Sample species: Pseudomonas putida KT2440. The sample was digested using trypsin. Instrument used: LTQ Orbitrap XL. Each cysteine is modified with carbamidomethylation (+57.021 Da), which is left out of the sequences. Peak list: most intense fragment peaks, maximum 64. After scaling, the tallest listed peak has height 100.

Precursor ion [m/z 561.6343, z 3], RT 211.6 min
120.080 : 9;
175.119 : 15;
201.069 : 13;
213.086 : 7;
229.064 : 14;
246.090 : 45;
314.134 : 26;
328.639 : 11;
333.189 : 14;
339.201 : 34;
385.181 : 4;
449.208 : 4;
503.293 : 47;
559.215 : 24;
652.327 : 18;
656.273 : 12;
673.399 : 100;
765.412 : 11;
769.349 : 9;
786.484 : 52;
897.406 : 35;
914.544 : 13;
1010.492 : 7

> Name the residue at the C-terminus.
Arginine (R).

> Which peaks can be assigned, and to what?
{"y1": 175.119, "y3": 333.189, "y5": 503.293, "y7": 673.399, "y8": 786.484, "y9": 914.544, "b2": 246.090, "b5": 559.215, "b6": 656.273, "b7": 769.349, "b8": 897.406, "b9": 1010.492, "b2-17": 229.064, "int(PD)": 213.086, "int(PDT)": 314.134, "int(PLQ)": 339.201, "int(PDTPLQ)": 652.327}

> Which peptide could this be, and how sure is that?
MNPDTPLQLLGGISAR 99%

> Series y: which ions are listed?
y1, y3, y5, y7, y8 and y9.